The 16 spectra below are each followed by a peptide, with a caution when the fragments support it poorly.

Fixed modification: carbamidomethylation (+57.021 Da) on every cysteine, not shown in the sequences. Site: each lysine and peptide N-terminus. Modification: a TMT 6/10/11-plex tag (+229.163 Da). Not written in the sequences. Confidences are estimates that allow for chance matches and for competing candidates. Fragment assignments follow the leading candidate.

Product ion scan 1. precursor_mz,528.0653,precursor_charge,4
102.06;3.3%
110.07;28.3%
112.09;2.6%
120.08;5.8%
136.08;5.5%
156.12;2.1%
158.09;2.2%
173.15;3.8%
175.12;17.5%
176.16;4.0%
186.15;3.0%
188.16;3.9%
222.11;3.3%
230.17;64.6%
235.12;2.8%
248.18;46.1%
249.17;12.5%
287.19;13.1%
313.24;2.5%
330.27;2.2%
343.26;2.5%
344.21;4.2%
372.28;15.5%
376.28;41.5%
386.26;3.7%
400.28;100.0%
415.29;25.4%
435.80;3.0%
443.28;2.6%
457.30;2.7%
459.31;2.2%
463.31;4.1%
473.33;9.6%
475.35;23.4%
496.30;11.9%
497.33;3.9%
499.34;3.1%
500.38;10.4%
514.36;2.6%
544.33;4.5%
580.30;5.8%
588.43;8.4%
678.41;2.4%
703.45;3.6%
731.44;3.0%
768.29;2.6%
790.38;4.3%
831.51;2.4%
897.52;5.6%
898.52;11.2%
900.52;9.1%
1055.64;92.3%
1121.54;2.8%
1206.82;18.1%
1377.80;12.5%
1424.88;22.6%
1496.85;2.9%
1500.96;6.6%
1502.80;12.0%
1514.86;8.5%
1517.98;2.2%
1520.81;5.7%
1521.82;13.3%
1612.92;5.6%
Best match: no peptide assigned

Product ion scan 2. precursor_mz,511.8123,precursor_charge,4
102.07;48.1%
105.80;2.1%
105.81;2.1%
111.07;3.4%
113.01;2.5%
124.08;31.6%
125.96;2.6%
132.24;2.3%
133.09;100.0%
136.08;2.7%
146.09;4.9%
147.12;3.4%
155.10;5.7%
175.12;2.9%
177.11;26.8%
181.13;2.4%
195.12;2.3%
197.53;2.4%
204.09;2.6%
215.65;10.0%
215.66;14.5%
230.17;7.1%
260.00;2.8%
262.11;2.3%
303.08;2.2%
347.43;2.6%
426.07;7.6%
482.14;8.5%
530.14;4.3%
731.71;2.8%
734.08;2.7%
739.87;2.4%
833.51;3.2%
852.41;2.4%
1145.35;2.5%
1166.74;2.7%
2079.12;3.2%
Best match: unknown

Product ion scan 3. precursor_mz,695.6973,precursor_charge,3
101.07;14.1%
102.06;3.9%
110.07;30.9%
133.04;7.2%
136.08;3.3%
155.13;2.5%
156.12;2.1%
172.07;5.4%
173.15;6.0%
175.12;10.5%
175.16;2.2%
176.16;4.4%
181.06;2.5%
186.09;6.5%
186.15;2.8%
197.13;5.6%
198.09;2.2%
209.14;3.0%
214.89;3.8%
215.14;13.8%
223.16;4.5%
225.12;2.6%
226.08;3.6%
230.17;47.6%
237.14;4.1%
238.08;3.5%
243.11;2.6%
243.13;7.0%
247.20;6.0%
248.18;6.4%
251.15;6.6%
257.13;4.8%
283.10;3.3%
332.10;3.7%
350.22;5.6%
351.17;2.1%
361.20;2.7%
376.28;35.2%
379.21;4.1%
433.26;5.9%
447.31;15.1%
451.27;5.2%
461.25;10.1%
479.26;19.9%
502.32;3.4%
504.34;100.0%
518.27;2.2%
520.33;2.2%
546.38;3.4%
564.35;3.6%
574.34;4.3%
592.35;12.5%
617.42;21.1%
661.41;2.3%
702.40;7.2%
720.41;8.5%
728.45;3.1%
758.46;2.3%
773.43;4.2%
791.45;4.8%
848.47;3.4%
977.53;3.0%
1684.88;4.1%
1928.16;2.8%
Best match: none found

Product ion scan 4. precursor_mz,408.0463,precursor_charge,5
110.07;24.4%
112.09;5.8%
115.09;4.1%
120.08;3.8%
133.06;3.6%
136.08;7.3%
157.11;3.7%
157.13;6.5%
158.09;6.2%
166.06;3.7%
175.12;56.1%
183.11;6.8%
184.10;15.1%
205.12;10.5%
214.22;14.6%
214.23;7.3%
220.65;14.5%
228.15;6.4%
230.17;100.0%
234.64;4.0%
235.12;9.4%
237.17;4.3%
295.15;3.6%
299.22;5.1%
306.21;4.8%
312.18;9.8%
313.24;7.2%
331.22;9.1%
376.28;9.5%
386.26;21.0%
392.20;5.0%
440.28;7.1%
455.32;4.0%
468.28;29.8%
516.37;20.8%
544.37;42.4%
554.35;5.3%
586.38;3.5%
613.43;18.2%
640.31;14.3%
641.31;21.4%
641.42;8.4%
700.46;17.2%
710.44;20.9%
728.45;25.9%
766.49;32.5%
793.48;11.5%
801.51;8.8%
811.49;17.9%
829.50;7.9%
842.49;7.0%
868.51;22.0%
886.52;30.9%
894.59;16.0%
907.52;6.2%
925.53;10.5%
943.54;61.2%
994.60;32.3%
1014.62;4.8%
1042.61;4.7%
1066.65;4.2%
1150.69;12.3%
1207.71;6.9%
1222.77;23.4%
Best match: not identified

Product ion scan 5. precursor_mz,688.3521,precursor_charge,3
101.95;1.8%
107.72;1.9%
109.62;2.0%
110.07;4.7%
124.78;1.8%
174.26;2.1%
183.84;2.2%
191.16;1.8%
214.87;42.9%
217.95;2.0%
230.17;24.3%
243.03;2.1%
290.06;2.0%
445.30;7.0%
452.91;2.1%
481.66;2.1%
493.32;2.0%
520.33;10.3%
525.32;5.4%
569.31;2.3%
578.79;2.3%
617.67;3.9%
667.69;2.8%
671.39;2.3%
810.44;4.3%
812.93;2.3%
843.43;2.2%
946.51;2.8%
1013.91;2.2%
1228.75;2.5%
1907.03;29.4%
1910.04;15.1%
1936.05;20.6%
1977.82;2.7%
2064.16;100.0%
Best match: no peptide assigned

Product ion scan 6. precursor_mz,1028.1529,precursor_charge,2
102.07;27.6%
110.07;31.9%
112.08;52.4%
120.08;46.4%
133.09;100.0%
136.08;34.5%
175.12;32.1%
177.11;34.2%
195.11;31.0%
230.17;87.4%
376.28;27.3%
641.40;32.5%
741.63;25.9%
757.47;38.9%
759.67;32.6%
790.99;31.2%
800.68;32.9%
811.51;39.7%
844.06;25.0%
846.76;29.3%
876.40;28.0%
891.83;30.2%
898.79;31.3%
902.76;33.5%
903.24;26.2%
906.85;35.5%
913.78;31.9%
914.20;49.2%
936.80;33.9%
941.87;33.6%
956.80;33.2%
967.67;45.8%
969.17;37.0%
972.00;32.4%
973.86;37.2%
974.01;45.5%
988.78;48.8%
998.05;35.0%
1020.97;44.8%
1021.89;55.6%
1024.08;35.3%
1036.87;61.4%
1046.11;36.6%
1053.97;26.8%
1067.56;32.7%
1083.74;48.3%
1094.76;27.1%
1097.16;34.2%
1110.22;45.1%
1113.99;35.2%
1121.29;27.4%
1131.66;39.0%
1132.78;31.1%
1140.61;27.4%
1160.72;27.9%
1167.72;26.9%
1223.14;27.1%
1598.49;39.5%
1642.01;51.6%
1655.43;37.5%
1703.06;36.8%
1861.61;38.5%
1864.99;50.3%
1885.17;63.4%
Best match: no peptide assigned

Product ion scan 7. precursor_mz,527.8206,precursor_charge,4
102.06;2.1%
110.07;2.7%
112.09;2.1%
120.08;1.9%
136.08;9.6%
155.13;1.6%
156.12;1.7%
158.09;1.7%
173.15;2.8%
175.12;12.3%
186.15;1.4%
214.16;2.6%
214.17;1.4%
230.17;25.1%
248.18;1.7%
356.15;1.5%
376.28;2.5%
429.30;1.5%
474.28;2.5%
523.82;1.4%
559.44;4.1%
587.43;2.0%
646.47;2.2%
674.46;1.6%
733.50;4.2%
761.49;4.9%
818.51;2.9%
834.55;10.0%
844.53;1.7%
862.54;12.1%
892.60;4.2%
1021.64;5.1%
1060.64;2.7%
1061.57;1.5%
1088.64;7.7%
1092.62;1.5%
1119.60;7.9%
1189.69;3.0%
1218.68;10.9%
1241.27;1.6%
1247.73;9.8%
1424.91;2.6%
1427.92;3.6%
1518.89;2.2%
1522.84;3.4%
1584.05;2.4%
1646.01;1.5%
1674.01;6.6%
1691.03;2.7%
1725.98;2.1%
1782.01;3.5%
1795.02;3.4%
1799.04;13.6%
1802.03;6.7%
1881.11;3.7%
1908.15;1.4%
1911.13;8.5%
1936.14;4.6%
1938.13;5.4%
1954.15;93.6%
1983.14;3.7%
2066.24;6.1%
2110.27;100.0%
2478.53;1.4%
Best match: no reliable match

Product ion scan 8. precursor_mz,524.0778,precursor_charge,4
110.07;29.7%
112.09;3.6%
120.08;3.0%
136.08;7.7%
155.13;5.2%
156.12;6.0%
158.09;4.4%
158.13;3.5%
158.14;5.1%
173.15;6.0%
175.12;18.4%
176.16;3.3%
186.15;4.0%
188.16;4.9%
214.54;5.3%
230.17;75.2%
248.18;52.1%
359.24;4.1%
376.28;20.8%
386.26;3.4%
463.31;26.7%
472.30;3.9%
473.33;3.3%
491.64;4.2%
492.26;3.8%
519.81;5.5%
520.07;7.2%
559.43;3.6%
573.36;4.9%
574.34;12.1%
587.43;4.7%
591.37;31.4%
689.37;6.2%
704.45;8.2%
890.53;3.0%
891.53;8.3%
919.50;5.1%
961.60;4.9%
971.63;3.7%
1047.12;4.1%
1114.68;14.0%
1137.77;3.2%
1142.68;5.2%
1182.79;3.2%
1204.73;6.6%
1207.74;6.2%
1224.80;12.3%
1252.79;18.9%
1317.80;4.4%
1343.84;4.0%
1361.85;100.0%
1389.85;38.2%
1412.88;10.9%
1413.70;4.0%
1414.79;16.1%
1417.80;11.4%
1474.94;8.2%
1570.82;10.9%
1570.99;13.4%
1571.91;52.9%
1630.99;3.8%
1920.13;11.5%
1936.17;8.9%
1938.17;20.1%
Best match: no peptide assigned

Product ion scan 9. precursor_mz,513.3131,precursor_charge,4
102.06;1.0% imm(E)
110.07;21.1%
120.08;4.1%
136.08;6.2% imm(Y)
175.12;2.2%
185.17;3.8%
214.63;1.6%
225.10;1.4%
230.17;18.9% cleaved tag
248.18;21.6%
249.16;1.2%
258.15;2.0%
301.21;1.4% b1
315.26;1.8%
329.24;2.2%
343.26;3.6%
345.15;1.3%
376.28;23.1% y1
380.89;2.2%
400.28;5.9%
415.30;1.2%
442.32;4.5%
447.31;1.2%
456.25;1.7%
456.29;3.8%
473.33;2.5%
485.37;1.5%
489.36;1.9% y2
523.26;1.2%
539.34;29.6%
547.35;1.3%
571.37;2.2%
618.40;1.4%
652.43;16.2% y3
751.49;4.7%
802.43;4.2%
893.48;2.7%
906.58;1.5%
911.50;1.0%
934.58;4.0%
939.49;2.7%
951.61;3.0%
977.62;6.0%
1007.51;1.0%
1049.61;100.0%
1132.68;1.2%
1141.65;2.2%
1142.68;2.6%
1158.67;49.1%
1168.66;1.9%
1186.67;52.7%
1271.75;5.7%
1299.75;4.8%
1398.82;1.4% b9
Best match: AICIPEGAKYLK
Estimated confidence: 40%
Close rivals: -

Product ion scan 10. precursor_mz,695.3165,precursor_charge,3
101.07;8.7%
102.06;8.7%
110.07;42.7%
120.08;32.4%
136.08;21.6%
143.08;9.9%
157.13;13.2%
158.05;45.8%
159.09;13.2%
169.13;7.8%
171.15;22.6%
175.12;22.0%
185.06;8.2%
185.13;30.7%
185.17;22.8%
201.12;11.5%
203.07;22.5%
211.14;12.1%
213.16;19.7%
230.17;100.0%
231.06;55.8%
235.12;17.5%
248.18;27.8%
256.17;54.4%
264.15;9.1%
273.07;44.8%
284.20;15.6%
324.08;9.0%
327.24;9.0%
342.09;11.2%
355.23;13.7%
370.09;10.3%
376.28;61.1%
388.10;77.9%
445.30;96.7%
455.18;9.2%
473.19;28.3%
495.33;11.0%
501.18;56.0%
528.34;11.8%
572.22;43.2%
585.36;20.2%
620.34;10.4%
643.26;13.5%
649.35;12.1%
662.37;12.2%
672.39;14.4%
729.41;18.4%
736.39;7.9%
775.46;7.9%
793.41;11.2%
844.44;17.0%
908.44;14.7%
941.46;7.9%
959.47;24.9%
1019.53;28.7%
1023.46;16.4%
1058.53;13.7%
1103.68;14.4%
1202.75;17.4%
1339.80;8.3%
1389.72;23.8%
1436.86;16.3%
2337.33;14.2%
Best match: unidentified

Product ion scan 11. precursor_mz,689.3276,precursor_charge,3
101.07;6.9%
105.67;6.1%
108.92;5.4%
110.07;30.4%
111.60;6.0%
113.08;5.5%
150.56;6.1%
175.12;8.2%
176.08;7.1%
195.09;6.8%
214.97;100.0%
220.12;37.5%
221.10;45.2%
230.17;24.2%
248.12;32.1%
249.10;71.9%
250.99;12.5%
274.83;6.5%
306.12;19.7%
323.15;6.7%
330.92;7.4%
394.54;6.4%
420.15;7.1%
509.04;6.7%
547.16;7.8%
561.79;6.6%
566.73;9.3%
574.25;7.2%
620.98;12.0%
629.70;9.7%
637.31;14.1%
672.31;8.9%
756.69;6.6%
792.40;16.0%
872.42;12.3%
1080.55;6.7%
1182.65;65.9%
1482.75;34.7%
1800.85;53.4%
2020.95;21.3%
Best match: no reliable match

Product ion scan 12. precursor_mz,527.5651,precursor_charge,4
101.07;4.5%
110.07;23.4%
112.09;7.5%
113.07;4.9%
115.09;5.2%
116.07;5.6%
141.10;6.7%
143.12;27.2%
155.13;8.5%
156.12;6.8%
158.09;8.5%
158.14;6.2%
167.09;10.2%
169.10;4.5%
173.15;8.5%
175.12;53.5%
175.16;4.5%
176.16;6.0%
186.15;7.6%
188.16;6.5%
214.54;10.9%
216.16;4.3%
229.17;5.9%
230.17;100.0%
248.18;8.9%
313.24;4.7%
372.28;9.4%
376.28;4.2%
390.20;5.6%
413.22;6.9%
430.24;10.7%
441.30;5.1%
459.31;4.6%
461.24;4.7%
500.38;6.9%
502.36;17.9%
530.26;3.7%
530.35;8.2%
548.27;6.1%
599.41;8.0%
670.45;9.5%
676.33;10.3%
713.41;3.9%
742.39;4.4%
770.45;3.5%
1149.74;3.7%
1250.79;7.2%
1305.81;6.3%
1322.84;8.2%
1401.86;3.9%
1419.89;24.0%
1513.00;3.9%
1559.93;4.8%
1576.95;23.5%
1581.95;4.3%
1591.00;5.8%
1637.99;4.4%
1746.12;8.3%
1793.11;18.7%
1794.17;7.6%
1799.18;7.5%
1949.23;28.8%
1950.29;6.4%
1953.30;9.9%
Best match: no reliable match

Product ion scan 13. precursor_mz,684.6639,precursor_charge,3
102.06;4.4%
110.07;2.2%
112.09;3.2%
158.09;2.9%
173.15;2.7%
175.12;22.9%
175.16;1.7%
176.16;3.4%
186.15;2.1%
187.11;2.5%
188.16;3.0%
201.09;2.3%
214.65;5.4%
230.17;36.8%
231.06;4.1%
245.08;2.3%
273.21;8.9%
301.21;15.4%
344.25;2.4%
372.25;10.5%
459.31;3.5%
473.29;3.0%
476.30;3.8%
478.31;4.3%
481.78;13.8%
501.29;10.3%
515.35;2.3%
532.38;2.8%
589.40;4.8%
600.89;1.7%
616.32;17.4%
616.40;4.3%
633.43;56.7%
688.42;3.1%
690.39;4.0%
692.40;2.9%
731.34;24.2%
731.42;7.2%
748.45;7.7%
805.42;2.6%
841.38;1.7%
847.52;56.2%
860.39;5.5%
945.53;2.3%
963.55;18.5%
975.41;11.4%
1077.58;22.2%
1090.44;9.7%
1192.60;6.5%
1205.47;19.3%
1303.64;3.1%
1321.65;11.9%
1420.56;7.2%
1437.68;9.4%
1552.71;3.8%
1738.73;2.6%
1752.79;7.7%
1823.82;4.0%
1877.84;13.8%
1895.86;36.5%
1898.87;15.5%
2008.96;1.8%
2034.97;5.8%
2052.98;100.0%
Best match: none found

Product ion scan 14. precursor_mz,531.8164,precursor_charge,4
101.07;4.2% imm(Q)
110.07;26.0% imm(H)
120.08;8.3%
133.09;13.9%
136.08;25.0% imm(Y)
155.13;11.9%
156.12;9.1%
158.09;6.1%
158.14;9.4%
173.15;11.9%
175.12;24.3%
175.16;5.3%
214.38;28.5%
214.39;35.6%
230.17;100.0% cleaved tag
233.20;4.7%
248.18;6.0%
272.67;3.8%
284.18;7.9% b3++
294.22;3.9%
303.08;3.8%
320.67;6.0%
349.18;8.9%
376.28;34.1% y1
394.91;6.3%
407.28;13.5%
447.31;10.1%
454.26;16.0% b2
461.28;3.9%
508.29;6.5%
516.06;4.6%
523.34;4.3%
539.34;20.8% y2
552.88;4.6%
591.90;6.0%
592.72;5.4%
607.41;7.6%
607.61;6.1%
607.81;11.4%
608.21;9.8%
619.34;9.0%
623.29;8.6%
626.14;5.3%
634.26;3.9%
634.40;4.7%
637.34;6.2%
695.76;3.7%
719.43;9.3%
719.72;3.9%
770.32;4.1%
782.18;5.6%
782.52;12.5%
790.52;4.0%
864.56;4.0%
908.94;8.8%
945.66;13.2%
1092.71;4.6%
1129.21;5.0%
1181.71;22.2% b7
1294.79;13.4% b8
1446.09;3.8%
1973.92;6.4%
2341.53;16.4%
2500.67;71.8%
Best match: SHLAKEGLYQYK
Estimated confidence: 85%
Close rivals: -
Molecular formula: C90[13C]12H161N20[15N]3O25 | Error: +0.8 ppm | Bonds covered: 6 of 11 | Protein match: Eukaryotic translation initiation factor 3 subunit A (EIF3A, Q14152)

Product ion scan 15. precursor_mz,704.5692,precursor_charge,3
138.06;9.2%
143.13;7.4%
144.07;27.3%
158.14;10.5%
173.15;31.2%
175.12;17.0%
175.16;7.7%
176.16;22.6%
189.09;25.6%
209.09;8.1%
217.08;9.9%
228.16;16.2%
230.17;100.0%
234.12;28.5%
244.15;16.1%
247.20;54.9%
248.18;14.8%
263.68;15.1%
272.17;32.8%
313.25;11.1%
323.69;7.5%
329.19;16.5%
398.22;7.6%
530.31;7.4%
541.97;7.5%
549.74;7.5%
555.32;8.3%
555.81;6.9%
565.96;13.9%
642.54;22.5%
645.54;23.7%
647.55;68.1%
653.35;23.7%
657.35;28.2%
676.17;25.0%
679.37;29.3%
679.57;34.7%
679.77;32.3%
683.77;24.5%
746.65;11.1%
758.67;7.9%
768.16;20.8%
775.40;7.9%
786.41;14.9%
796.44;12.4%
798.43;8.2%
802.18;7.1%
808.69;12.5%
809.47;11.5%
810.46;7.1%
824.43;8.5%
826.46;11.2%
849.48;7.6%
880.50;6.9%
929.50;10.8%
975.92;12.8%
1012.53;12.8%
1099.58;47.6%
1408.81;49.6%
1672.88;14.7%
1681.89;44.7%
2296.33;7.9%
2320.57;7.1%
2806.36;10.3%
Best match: unassigned

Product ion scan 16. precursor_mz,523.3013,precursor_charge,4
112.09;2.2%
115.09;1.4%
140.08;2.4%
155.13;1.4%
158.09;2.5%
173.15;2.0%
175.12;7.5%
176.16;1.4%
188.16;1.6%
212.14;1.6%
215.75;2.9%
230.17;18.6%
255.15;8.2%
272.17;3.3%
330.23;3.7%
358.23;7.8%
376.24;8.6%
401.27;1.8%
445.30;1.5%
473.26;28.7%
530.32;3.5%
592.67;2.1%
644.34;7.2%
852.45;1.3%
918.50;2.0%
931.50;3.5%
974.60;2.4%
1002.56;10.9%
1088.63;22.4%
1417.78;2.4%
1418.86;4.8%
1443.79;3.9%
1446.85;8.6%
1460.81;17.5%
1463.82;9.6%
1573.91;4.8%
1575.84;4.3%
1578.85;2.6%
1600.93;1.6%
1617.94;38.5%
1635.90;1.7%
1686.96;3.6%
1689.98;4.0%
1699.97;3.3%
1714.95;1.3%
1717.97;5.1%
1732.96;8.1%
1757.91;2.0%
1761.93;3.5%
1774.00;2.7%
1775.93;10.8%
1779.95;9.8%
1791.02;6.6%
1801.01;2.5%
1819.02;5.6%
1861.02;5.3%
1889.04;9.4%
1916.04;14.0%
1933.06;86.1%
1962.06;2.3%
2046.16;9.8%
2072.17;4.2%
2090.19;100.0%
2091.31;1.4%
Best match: no confident match

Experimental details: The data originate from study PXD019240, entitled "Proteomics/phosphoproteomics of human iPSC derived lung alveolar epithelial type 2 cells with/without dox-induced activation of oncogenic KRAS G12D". The sample is from Homo sapiens. The protease here was trypsin. Instrument: Q Exactive HF-X. Where isotope peaks gave a fragment's charge, it was converted to its singly charged m/z.